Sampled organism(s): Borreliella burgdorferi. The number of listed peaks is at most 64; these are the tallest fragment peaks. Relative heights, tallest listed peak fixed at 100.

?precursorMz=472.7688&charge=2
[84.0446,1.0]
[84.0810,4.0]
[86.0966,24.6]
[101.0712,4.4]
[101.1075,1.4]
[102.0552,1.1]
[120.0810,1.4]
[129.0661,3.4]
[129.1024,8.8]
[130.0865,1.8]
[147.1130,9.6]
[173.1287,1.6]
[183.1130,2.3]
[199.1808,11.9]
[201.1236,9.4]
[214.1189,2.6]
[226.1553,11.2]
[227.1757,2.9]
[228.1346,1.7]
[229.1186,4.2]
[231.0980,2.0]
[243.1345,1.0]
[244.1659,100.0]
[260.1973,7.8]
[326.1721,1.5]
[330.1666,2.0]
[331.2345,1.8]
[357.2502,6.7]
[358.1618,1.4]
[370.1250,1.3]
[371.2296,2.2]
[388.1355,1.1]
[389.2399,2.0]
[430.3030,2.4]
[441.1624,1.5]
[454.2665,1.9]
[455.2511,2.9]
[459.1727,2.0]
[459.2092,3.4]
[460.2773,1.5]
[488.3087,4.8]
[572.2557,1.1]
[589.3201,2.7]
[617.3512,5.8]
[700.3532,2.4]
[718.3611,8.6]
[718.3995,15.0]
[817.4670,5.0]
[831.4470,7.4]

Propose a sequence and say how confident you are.
LN(+0.98)VEDLLK
Chance of being right: 99%
Alternatives: none

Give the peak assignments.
{"84.04": "immonium E-H2O", "84.08": "immonium K-NH3", "86.10": "immonium L/I", "101.11": "immonium K", "102.06": "immonium E", "129.10": "y1-H2O", "130.09": "y1-NH3", "147.11": "y1", "201.12": "a2", "229.12": "b2", "260.20": "y2", "358.16": "int(EDL)", "459.17": "int(N(+0.98)VED)", "488.31": "y4", "572.26": "b5", "617.35": "y5", "831.45": "y7"}

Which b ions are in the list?
b2 and b5.